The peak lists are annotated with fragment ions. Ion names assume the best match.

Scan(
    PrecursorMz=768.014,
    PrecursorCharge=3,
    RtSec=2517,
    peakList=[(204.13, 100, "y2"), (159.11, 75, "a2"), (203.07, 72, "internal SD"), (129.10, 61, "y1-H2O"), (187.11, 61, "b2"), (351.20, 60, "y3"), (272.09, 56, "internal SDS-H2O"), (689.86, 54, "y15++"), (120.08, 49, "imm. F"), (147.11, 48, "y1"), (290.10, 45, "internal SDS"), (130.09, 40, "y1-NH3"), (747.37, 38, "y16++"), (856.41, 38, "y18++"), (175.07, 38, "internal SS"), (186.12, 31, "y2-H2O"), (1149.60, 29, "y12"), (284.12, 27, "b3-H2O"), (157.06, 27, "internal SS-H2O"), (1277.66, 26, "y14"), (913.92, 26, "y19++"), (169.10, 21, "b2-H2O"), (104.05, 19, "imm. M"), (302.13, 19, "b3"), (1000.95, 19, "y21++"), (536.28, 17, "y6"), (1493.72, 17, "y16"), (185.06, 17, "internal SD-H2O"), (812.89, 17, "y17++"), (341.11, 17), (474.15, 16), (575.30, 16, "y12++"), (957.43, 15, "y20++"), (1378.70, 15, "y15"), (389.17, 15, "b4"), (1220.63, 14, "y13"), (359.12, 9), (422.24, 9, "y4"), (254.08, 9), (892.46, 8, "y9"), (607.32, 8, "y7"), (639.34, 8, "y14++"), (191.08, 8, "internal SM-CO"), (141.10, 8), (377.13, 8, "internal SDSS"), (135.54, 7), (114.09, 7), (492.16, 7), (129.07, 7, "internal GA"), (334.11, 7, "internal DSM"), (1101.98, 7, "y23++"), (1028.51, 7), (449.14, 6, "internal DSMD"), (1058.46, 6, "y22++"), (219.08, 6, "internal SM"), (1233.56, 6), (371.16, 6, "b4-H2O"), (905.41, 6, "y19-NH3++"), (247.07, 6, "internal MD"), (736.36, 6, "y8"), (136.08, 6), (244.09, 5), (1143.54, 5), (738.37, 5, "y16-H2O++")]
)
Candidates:
  VSDSSDSMDTGAGSIREAGGAFGK	99%
Modifications: none
Molecular formula: C92H148N28O39S
Theoretical neutral mass: 2301.0179 Da
Intensity explained: 92%
Backbone bonds with an ion: 20 of 23
From protein: ATPase inhibitor, mitochondrial (Atp5if1, O35143)
Position in protein: 26-49
Peptide ends: one end was not made by the enzyme
Residues the ladder does not order: G13-I15

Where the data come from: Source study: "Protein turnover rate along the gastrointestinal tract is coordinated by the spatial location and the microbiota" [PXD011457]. The sample derives from Mus musculus. Recorded for this sample: fraction: SAX fraction pH 3. The digesting enzyme was trypsin. The method of fragmentation was HCD.